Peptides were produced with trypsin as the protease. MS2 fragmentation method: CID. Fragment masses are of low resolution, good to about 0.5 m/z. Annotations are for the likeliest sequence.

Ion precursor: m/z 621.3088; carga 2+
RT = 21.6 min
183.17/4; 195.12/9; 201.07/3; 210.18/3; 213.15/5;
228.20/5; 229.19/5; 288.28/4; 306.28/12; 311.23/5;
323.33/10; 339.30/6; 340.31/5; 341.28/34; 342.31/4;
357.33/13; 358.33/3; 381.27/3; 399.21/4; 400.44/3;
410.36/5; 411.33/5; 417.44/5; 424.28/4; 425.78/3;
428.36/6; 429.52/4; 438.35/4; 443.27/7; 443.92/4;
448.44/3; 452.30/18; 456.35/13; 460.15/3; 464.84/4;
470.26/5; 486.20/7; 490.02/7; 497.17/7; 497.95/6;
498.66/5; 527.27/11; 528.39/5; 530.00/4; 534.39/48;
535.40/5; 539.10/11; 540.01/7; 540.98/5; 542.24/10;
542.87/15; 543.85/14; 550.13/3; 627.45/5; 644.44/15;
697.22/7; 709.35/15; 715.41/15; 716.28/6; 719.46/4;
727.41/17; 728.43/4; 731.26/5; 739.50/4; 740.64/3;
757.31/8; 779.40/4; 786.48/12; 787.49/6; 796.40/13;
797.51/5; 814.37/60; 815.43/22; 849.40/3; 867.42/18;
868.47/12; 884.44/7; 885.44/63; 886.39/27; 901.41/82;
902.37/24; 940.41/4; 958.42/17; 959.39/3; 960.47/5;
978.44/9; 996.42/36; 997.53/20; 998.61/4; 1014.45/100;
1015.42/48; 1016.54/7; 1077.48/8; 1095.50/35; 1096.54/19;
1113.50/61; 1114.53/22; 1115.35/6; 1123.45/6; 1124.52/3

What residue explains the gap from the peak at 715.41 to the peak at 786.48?
The difference is 71.07, which corresponds to alanine (A), residue mass 71.04.

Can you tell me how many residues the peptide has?
Length: 12 residues.

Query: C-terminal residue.
Residue: lysine (K).

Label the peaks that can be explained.
341.28 -> y3 +GHK, 456.35 -> y4 +D, 527.27 -> y5 +A, 727.41 -> y7 +EA, 814.37 -> y8 +S, 885.44 -> y9 +A, 1014.45 -> y10 +E, 1113.50 -> y11 +V, 228.20 -> b2 +KV, 357.33 -> b3 +E, 428.36 -> b4 +A, 644.44 -> b6 +SE, 715.41 -> b7 +A, 786.48 -> b8 +A, 901.41 -> b9 +D, 958.42 -> b10 +G, 1095.50 -> b11 +H, 709.35 -> y7-H2O, 796.40 -> y8-H2O, 867.42 -> y9-H2O, 210.18 -> b2-H2O, 339.30 -> b3-H2O, 497.17 -> b5-H2O, 884.44 -> b9-NH3, 940.41 -> b10-H2O, 1077.48 -> b11-H2O, 358.33 -> b3 13C, 716.28 -> b7 13C, 728.43 -> y7 13C, 787.49 -> b8 13C, 797.51 -> y8-H2O 13C, 815.43 -> y8 13C, 868.47 -> y9-H2O 13C, 886.39 -> y9 13C, 902.37 -> b9 13C, 959.39 -> b10 13C, 1015.42 -> y10 13C, 1114.53 -> y11 13C

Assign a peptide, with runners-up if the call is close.
KVEASEAADGHK, probability 99%

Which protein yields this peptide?
Uncharacterized protein (B9G79_16950, A0A1Z3NCI1, Bdellovibrio bacteriovorus), residues 172 to 183.

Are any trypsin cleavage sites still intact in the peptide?
The missed-cleavage count is 1, with no cut after K1.

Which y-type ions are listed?
y3, y4, y5, y7, y8, y9, y10 and y11.

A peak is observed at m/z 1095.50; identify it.
The peak at m/z 1095.50 is assigned to b11, which represents the first 11 residues (KVEASEAADGH), charge 1+.